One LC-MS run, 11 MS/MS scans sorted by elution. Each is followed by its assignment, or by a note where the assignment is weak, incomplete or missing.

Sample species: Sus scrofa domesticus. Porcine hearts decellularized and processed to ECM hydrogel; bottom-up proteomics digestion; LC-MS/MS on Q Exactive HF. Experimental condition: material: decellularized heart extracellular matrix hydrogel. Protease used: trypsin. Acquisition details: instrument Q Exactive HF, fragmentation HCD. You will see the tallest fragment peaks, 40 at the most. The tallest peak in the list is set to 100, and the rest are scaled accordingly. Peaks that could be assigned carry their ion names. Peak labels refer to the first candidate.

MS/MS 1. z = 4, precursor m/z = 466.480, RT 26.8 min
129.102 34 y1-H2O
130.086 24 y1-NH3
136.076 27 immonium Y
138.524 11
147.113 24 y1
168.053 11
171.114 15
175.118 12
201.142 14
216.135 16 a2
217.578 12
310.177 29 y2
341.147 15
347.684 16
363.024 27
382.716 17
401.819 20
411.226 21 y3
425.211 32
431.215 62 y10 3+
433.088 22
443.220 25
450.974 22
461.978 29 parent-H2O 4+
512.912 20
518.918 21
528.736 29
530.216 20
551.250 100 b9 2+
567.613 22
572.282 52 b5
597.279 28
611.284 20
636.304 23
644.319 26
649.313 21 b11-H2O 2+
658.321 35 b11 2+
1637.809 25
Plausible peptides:
#1 (+57.02)-SVGRDEREDITHTYK (40%)
#2 anything else (60%)

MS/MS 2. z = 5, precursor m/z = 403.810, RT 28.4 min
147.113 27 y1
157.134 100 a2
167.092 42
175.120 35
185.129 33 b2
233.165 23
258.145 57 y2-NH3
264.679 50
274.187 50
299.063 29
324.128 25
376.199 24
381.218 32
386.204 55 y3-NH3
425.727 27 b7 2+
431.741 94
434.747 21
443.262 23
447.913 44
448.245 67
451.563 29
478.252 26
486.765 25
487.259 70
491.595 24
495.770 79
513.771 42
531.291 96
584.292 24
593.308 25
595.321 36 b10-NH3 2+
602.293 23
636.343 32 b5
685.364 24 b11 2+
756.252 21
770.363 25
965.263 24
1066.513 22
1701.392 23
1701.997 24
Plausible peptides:
#1 ALEH(+57.02)KVDLKDYENQQK (25%)
#2 (+57.02)-ALEHKVDLKDYENQQK (10%)
#3 anything else (65%)

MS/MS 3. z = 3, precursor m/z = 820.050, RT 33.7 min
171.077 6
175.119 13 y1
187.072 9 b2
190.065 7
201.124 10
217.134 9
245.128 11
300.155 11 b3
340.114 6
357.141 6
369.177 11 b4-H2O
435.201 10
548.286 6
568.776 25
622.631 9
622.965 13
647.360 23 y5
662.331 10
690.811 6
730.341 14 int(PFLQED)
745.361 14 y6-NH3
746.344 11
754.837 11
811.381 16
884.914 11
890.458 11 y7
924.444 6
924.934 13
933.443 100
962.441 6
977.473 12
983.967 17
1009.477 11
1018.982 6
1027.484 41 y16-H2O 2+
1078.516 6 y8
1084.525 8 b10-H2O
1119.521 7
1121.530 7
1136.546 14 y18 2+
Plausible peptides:
#1 ADISTPFLQEDYM(+57.02)QDSQTRR (20%)
#2 ADISTPFLQE(+57.02)DYMQDSQTRR (10%)
#3 ADISTPFLQED(+57.02)YMQDSQTRR (5%)
#4 anything else (65%)

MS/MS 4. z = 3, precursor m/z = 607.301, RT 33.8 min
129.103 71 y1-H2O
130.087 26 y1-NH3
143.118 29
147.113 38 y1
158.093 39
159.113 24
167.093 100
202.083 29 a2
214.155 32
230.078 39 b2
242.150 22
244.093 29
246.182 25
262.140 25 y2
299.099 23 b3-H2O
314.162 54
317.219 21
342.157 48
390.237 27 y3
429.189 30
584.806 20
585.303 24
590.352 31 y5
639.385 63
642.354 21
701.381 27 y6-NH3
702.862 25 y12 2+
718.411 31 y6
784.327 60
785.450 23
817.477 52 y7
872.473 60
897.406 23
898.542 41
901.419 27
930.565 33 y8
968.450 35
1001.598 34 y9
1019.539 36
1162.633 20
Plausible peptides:
#1 (+57.02)-GDSVDQC(+57.02)ALVQSIKDK (70%)
#2 anything else (30%)

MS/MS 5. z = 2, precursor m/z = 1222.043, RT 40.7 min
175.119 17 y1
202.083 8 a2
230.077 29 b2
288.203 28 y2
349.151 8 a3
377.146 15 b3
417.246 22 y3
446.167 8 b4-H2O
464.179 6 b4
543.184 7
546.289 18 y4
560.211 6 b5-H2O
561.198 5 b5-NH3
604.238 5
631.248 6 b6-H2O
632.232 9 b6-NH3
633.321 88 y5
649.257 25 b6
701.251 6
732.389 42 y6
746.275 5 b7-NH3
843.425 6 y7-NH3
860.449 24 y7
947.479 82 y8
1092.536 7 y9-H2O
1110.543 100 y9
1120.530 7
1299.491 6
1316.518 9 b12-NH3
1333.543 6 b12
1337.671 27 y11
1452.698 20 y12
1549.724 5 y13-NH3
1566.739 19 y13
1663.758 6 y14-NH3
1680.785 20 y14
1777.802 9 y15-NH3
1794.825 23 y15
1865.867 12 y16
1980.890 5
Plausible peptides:
#1 (+57.02)-GDFSNANNNDNIYSQVSEELR (40%)
#2 GD(+57.02)FSNANNNDNIYSQVSEELR (15%)
#3 anything else (45%)

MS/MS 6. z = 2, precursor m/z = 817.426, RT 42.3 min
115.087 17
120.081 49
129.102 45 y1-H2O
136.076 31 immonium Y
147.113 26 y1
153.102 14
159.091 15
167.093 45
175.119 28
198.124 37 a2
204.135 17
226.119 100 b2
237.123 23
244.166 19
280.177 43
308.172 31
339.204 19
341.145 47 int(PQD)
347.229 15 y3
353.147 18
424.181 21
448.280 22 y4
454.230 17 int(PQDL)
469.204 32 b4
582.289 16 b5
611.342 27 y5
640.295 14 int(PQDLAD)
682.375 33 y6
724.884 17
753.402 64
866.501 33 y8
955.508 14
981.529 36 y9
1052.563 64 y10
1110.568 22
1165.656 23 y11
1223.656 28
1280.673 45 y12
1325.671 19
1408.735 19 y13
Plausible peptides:
#1 (+57.02)-APQDLADLAAYTSLK (50%)
#2 anything else (50%)

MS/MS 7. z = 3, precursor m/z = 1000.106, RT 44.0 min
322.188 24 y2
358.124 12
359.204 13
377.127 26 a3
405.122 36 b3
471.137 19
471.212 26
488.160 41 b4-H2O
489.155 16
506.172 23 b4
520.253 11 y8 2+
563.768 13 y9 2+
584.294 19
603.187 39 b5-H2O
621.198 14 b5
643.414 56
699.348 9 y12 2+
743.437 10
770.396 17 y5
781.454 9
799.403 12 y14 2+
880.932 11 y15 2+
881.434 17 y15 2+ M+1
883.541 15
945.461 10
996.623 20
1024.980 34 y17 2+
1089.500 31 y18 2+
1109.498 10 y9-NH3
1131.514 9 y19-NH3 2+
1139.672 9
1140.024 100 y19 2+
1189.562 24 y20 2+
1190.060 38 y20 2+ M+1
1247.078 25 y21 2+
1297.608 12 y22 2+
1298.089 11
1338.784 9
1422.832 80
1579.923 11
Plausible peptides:
#1 C(+57.02)N(-17.03)FTDVTEC(+57.02)QYTVTGLSPGDRYEFR (75%)
#2 anything else (25%)

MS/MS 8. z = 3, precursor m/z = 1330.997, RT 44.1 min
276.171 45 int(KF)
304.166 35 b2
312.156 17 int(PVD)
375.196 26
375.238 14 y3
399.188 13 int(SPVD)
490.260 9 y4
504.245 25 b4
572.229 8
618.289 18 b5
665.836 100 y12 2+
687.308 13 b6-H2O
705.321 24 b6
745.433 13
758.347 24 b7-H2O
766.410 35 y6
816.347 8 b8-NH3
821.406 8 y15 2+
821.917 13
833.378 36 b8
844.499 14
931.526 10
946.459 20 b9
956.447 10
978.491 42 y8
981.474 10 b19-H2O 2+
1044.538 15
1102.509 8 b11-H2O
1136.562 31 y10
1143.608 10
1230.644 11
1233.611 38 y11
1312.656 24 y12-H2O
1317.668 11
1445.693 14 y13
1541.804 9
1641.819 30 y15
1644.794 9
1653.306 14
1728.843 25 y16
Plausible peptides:
#1 (+57.02)-VFAENSAGLSSPSDPSKFTLAVSPVDPPGTPDYIDVTR (40%)
#2 anything else (60%)

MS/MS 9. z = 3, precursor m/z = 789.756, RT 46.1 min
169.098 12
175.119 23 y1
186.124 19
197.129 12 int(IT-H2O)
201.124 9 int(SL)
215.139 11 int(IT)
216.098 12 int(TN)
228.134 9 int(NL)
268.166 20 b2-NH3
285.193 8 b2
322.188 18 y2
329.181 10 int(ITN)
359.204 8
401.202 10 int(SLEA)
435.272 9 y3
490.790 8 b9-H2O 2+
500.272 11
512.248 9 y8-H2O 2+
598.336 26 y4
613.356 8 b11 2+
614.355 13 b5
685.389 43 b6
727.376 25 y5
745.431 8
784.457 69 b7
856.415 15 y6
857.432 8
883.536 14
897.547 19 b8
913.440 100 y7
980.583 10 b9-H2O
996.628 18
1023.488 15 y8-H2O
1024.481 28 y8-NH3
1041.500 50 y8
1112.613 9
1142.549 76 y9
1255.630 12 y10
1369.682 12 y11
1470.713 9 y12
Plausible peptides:
#1 (+57.02)-VKSLEAVITNLTQGEEYLFR (70%)
#2 anything else (30%)

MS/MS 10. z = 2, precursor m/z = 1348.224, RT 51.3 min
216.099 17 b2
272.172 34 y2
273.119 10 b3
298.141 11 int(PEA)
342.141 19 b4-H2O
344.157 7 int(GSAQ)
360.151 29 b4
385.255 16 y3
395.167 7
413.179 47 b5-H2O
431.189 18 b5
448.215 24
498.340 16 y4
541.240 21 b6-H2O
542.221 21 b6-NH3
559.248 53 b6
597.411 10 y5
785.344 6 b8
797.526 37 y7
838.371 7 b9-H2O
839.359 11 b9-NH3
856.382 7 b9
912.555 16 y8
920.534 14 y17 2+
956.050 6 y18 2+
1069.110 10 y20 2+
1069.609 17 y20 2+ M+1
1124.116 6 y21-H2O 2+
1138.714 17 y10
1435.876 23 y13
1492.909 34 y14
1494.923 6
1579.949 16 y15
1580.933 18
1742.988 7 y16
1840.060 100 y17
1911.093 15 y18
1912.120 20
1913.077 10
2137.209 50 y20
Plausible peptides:
#1 (+57.02)-TGGSAQPEAPYSGPSLLIDSLVLLPR (65%)
#2 anything else (35%)

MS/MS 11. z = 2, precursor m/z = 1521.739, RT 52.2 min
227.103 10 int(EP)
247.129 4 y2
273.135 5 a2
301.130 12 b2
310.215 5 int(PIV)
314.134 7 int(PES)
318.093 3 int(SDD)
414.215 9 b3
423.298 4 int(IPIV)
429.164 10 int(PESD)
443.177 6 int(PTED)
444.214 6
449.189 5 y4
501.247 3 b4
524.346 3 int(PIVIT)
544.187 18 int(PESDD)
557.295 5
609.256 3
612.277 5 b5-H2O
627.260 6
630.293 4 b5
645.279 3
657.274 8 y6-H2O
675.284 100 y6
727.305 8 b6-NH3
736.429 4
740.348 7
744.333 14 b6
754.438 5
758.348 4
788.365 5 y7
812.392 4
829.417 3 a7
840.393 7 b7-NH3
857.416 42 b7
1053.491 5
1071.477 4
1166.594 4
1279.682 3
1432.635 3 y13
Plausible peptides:
#1 (+57.02)-GWISENIPIVITTEPTEDTTIPESDDL (40%)
#2 anything else (60%)